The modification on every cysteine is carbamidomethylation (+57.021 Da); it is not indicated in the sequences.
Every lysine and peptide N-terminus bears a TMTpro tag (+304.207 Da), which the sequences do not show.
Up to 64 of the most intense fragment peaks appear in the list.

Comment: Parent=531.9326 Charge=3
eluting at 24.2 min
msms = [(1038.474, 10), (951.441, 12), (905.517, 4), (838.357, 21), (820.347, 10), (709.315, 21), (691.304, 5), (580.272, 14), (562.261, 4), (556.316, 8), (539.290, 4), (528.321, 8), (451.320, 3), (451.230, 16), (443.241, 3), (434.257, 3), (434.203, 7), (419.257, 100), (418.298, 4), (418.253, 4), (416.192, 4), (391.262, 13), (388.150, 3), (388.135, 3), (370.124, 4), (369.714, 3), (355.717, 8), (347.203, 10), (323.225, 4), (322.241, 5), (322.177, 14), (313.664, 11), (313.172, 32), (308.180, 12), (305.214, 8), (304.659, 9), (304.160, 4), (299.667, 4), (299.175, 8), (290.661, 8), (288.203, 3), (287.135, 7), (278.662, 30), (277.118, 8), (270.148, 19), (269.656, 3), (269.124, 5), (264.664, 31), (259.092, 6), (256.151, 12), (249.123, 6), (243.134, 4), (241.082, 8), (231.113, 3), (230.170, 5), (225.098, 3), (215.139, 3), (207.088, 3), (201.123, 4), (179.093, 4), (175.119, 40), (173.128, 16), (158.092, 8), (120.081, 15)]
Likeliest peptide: NHSLEEEFER (confidence 0.99)
Calculated monoisotopic mass: 1592.7755 Da
Precursor error: +0.3 ppm
Explained intensity: 77%
Precursor neutral mass: 1592.776 Da
Explained peaks: 419.26 b1 | 175.12 y1 | 313.17 b3-H2O(2+) | 278.66 b2(2+) | 709.32 y5 | 838.36 y6 | 270.15 b2-NH3(2+) | 173.13 internal SL-CO | 451.23 y3 | 120.08 Imm-F | 322.18 b3(2+) | 580.27 y4 | 391.26 a1 | 951.44 y7 | 313.66 b3-NH3(2+) | 820.35 y6-H2O | 1038.47 y8 | 556.32 b2 | 158.09 y1-NH3 | 241.08 internal EE-H2O | 528.32 a2 | 277.12 internal EF | 305.21 cleaved tag | 434.20 y3-NH3 | 287.14 y2-NH3 | 249.12 internal EF-CO | 259.09 internal EE | 691.30 y5-H2O | 562.26 y4-H2O | 243.13 internal LE | 370.12 internal EEE-H2O | 304.16 y2 | 201.12 internal SL | 539.29 b2-NH3 | 443.24 b5(2+) | 369.71 b4-H2O(2+) | 225.10 internal HS | 215.14 internal LE-CO | 269.66 b2-H2O(2+) | 207.09 internal HS-H2O | 388.14 internal EEE

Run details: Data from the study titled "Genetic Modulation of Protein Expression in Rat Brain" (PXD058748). The sample derives from Rattus norvegicus. Conditions of this sample: material: whole brain. The digestion used trypsin. Instrument: Orbitrap Fusion (fragmentation by HCD).